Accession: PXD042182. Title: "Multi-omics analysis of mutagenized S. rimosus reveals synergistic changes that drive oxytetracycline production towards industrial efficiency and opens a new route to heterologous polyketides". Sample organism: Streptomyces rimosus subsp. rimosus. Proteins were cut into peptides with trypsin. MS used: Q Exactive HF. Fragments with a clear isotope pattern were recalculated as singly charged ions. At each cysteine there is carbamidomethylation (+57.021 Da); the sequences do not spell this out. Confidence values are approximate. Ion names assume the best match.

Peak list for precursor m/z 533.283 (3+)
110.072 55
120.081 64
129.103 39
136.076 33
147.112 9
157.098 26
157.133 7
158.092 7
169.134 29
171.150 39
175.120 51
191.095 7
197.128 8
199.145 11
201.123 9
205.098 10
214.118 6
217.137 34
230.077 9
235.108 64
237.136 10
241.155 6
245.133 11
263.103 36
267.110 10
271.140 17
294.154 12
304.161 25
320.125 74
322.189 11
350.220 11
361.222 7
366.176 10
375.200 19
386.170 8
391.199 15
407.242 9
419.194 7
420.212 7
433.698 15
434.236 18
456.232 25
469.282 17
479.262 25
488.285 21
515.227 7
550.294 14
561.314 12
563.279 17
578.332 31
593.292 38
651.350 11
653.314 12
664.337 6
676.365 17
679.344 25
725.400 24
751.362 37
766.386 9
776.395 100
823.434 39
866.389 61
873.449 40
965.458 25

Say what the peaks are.
- 175.120: y1 +R
- 322.189: y2 +F
- 679.344: y5 +EEV
- 776.395: y6 +P
- 873.449: y7 +P
- 350.220: b3 +IVH
- 479.262: b4 +E
- 578.332: b5 +V
- 725.400: b6 +F
- 158.092: y1-NH3
- 366.176: internal VHE
- 110.072: immonium H
- 120.081: immonium F

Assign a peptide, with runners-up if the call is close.
IVHEVFPPEEVFR
Posterior probability: 99%
Also possible: none found

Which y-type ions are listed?
y1, y2, y5, y6 and y7.

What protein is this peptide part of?
Glucose-6-phosphate 1-dehydrogenase (zwf, A0ABY3ZA83), residues 184 to 196.

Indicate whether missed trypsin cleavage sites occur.
No, none.

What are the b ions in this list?
b3, b4, b5 and b6.